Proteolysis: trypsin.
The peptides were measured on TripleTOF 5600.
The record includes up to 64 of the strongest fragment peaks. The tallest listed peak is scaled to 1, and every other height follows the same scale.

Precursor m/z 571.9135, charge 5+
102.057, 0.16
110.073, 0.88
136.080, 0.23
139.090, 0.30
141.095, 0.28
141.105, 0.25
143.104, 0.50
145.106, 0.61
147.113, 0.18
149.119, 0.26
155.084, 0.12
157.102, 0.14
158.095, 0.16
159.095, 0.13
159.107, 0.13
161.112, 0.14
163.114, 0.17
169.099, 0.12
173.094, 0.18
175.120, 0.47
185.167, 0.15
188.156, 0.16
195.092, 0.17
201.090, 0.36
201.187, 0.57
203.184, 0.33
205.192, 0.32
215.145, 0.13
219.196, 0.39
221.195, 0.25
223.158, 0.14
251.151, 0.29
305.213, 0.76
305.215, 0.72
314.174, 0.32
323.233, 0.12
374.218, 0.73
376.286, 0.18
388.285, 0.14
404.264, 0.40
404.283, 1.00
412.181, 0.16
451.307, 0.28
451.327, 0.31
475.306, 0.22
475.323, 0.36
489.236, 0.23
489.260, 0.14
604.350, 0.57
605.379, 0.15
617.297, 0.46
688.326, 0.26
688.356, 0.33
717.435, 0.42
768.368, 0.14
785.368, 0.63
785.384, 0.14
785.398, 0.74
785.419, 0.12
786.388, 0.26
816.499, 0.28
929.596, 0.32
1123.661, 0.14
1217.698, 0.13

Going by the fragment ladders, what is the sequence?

A precursor at m/z 571.9135 with charge 5+ means a neutral mass of 2854.531 Da.

y series read C-terminus first; origin at water plus a proton (19.018):
y1 175.120: +156.102 = R
y3 374.218: +199.098 = tentatively A + Q, order unknown
y4 489.236: +115.018 = D
y5 617.297: +128.061 = Q
y6 688.326: +71.029 = A
y7 785.384: +97.058 = P
y8 1217.698: +432.314 = K(+304.21)
Beyond the last y ion, up to the whole peptide (MH+): 1637.84 = an open gap

With a proton (1.007) as the starting point, the b ladder from the N-terminus reads:
b1 404.283: +403.276 = V with the terminal +304.21
b2 475.323: +71.040 = A
b3 604.350: +129.027 = E
b4 717.435: +113.085 = L/I
b5 816.499: +99.064 = V
b6 929.596: +113.097 = L/I
b8 1123.661: +194.065 = tentatively G + H, order unknown

b 1123.661 plus y 1217.698 differs from the neutral mass plus two protons by 515.19 = an open gap

Sequence with mass gaps: [iTRAQ8plex]-VAELVL[gap 194.065][gap 515.19]K[iTRAQ8plex]PAQD[gap 199.098]R. Leu and Ile weigh the same, so both are written L.

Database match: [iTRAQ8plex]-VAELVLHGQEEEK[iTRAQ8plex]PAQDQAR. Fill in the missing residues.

HG accounts for the 194.065 gap (calc. 194.080).
QEEE accounts for the 515.19 gap (calc. 515.186).
QA accounts for the 199.098 gap (calc. 199.096).
Its calculated mass is 2854.540 Da, and the precursor gives 2854.531.

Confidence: 0.99
Marked peaks: 404.283 is b1, 110.073 is H immonium, 305.213 is intact tag, 374.218 is y3, 604.350 is b3, 175.120 is y1, 617.297 is y5, 717.435 is b4, 475.323 is b2, 929.596 is b6, 816.499 is b5, 688.326 is y6, 489.236 is y4, 376.286 is a1, 158.095 is y1-NH3, 412.181 is int(PAQD), 785.384 is y7, 1123.661 is b8, 768.368 is y7-NH3, 1217.698 is y8